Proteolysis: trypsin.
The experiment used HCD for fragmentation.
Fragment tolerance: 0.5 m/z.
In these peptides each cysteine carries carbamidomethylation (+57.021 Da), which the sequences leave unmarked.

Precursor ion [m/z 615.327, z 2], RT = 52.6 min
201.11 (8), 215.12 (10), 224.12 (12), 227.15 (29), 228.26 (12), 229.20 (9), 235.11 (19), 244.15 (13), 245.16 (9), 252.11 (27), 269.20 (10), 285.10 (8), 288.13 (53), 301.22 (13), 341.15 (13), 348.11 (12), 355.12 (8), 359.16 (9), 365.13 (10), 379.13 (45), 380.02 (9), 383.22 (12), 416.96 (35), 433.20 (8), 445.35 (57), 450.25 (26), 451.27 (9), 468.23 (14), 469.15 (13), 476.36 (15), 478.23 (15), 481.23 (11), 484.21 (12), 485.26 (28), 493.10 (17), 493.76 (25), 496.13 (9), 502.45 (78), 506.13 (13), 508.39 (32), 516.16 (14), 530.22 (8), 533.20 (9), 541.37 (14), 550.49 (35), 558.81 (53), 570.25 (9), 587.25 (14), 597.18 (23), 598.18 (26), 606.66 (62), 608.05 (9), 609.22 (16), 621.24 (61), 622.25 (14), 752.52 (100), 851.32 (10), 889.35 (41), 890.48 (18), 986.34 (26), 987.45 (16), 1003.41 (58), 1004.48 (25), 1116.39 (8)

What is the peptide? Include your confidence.
ILNHMLEGFR [0.99]

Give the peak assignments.
227.15 [b2] | 341.15 [b3] | 379.13 [y3] | 380.02 [y3+i] | 445.35 [y7²⁺] | 450.25 [a4] | 478.23 [b4] | 502.45 [y8²⁺] | 558.81 [y9²⁺] | 606.66 [precursor-H2O²⁺] | 609.22 [b5] | 621.24 [y5] | 622.25 [y5+i] | 851.32 [b7] | 889.35 [y7] | 890.48 [y7+i] | 1003.41 [y8] | 1004.48 [y8+i] | 1116.39 [y9]